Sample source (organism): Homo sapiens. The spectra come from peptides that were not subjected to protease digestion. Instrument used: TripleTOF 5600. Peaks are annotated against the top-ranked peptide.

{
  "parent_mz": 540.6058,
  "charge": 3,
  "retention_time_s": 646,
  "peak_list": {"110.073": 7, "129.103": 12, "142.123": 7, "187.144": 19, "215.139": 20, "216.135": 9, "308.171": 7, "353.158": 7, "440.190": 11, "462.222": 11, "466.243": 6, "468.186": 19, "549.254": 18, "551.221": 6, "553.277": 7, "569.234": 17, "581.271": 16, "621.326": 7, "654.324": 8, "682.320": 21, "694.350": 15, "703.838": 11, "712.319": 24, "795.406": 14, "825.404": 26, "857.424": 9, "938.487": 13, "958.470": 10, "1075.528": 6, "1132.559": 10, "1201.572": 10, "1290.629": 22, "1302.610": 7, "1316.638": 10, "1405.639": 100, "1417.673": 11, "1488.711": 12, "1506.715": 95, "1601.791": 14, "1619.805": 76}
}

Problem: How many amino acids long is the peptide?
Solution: 15 amino acid residues.

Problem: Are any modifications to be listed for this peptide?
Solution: No.

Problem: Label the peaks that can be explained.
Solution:
462.222 → y4
549.254 → y5
712.319 → y6
825.404 → y7
938.487 → y8
1132.559 → y10
1290.629 → y12
1506.715 → y14
215.139 → b2
682.320 → b7
795.406 → b8
1488.711 → y14-H2O
187.144 → a2
654.324 → a7
1619.805 → prec
216.135 → internal SK
308.171 → internal GHI
353.158 → internal SAGH
110.073 → imm H

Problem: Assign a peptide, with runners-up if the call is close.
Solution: ITDSAGHILYSKEDA, 0.99

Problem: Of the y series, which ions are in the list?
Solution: y4, y5, y6, y7, y8, y10, y12 and y14.

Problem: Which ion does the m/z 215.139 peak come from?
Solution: The peak at m/z 215.139 is the ion b2, which here means the first 2 residues (IT), charge 1+.

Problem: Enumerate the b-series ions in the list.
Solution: b2, b7 and b8.